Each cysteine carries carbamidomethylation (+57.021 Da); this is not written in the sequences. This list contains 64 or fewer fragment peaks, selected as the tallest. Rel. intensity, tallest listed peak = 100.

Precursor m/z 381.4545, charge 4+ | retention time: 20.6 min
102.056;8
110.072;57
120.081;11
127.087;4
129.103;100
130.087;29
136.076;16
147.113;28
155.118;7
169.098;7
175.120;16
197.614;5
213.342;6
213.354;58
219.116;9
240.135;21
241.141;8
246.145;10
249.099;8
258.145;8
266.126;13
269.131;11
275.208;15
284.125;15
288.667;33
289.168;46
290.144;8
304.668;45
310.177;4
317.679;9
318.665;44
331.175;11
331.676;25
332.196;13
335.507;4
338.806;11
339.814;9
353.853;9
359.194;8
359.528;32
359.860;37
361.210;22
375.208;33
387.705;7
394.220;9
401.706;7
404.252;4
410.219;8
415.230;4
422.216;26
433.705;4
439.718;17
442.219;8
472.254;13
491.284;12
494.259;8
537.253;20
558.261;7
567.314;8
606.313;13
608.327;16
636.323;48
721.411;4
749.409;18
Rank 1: HRENVIPADSEKK
Confidence: very strong, 99%
Other contenders: none
Mods: none
Calculated monoisotopic mass: 1521.7900 Da
Explained intensity: 43%
Bonds covered: 8 of 12
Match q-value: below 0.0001
Protein's organism: Homo sapiens
Marked peaks:
- 102.056: Imm-E
- 110.072: Imm-H
- 129.103: y1-H2O
- 130.087: y1-NH3
- 147.113: y1
- 246.145: y4(2+)
- 269.131: b4(2+)
- 275.208: y2
- 284.125: int PAD
- 318.665: b5(2+)
- 375.208: b6(2+)
- 387.705: y7(2+)
- 404.252: y3
- 491.284: y4
- 537.253: b4
- 606.313: y5
- 608.327: a5
- 636.323: b5
- 721.411: a6
- 749.409: b6

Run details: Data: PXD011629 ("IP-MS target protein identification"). Conditions of this sample: material: SDS-PAGE gel band of immunoprecipitate; treatment: immunoprecipitation with monoclonal antibody; extract: antibody pull-down, in-gel digest. The proteins were cleaved with trypsin. Ions fragmented via HCD.